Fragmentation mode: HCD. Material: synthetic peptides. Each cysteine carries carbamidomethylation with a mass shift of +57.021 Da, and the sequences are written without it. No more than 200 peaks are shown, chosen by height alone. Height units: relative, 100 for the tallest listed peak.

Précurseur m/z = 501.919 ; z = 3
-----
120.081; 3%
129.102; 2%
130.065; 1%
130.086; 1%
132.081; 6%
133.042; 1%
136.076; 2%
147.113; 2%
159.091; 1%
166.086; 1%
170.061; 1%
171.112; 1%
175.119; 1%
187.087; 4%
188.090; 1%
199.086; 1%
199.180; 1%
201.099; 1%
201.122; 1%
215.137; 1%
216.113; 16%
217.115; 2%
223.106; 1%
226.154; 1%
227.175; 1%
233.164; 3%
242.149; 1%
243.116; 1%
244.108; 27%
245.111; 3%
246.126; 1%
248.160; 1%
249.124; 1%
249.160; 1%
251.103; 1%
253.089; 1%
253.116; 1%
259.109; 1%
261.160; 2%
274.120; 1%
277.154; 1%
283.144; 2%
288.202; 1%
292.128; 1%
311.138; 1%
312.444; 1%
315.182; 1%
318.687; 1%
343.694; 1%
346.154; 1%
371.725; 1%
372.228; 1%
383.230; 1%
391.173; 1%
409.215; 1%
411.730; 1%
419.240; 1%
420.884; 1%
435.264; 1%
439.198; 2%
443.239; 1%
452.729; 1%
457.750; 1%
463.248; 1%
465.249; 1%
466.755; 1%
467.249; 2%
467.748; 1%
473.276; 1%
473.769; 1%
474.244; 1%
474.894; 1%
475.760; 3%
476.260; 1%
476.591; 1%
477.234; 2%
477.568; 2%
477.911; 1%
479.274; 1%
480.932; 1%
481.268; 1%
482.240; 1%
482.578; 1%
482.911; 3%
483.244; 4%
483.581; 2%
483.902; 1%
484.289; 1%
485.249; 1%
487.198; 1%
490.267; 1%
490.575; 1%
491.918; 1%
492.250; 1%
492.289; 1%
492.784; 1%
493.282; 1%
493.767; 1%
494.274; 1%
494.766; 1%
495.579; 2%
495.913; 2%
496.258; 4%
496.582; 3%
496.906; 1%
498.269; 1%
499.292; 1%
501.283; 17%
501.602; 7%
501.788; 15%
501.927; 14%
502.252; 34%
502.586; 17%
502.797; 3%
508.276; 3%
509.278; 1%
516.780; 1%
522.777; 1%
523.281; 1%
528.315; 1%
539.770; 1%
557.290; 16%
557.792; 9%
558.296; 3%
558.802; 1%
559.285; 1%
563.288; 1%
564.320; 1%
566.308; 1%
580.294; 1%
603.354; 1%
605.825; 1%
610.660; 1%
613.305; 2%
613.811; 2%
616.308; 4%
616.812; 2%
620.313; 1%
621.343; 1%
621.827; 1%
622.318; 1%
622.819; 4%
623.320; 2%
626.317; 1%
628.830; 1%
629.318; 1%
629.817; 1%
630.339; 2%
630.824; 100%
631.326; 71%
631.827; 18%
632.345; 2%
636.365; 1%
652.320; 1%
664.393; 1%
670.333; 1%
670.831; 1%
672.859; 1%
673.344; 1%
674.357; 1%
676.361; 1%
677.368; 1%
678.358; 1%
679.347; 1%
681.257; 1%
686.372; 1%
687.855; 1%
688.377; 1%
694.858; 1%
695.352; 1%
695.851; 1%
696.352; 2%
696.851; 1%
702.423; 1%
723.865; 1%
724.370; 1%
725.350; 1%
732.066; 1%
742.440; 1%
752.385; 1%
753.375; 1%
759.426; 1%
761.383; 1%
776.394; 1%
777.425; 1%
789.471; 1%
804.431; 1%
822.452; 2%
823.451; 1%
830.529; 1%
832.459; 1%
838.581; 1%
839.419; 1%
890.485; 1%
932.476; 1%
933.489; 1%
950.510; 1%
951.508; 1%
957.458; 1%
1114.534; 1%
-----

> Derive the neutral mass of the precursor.
The calculation (m/z − 1.00728) × 3 returns 1502.735 Da.

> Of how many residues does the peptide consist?
It contains 11 residues.

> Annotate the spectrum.
147.11 [y1], 248.16 [y2], 508.28 [y4], 318.69 [y5^2], 822.45 [y6], 411.73 [y6^2], 950.51 [y7], 475.76 [y7^2], 557.29 [y8^2], 630.82 [y9^2], 420.88 [y9^3], 723.87 [y10^2], 482.91 [y10^3], 244.11 [b2], 391.17 [b3], 129.10 [y1-18], 130.09 [y1-17], 490.27 [y4-18], 246.13 [y4-17^2], 933.49 [y7-17], 466.76 [y7-18^2], 467.25 [y7-17^2], 216.11 [a2], 495.91 [precursor-18^3], 226.15 [internal-KP], 283.14 [internal-FY-28], 292.13 [internal-YQ], 311.14 [internal-FY], 315.18 [internal-WK], 439.20 [internal-FYQ], 443.24 [internal-QWK], 120.08 [Imm-F], 136.08 [Imm-Y], 159.09 [Imm-W], 217.12 [a2 13C], 245.11 [b2 13C], 467.75 [y7-17^2 13C], 476.26 [y7^2 13C], 483.24 [y10^3 13C], 483.58 [y10^3 13C2], 509.28 [y4 13C], 557.79 [y8^2 13C], 558.30 [y8^2 13C2], 558.80 [y8^2 13C3], 631.33 [y9^2 13C], 631.83 [y9^2 13C2], 724.37 [y10^2 13C], 823.45 [y6 13C], 951.51 [y7 13C]

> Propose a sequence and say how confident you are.
GWFYQWKPYTK
Chance of being right: 99%